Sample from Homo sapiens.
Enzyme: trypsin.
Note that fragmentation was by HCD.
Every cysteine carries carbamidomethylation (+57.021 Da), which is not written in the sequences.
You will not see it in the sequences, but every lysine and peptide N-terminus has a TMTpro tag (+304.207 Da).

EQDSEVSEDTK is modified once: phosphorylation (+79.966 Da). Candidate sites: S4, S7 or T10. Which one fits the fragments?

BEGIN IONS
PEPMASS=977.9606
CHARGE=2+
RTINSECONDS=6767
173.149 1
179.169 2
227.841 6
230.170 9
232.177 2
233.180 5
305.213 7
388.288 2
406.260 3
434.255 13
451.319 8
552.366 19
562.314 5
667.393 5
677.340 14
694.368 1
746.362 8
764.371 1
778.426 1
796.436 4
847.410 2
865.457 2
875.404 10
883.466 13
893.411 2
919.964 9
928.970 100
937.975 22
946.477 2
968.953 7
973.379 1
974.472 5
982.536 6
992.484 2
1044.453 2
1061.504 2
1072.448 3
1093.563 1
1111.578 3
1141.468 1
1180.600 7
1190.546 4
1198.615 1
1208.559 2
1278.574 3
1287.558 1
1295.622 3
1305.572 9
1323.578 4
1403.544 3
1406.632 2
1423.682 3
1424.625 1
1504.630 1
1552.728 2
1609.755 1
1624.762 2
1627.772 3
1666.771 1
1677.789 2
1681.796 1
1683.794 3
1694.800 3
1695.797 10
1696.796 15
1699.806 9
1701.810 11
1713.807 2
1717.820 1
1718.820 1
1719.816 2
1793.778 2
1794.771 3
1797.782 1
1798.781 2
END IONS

Site = S4; peptide = EQDS[Phospho]EVSEDTK. With the modification on S4 there is a fit to y(5) at 883.466, y(6) at 982.536 and b(6) at 1072.448; with it on S7 there is not. The ion evidence from y(2) at 552.366, y(5) at 883.466 and y(6) at 982.536 matches a modified S4 and not a modification on T10.

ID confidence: 99%
Labelled peaks: 451.32 (y(1)); 552.37 (y(2)); 667.39 (y(3)); 796.44 (y(4)); 883.47 (y(5)); 982.54 (y(6)); 1111.58 (y(7)); 1278.57 (y(8)); 434.26 (b(1)); 562.31 (b(2)); 677.34 (b(3)); 973.38 (b(5)); 1072.45 (b(6)); 1403.54 (b(9)); 778.43 (y(4)-H2O); 865.46 (y(5)-H2O); 1093.56 (y(7)-H2O); 1180.60 (y(8)-H3PO4); 1295.62 (y(9)-H3PO4); 1423.68 (y(10)-H3PO4); 746.36 (b(4)-H3PO4); 875.40 (b(5)-H3PO4); 974.47 (b(6)-H3PO4); 1061.50 (b(7)-H3PO4); 1141.47 (b(7)-H2O); 1190.55 (b(8)-H3PO4); 1305.57 (b(9)-H3PO4); 1406.63 (b(10)-H3PO4); 406.26 (a(1)); 1044.45 (a(6)); 928.97 (p-H3PO4(2+)); 968.95 (p-H2O(2+)); 305.21 (cleaved tag)